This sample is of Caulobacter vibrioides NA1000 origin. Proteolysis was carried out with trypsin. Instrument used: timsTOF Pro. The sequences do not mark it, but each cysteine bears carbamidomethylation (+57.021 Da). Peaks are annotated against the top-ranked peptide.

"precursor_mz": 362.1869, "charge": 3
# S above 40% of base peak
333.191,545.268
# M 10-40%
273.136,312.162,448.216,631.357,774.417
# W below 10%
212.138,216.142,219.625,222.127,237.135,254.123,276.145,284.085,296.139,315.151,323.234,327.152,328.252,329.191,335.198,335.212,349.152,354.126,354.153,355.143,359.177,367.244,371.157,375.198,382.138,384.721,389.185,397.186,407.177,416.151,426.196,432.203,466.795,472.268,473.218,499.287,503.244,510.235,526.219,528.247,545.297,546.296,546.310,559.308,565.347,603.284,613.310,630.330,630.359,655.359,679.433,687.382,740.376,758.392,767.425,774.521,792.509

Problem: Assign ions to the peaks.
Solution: 333.19 = y3 +GTR | 448.22 = y4 +D | 545.27 = y5 +P | 273.14 = y5++ | 774.42 = y7 +TK | 528.25 = y5-NH3 | 655.36 = y6-H2O | 371.16 = PDGT internal

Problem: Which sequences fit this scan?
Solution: YFTKPDGTR, 99%

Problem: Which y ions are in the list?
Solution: y3, y4, y5 and y7.

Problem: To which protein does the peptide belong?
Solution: Glutathione hydrolase proenzyme (CCNA_00565, A0A0H3C5S0), residues 206 to 214.

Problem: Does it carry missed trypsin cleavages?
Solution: Missed cleavages: none.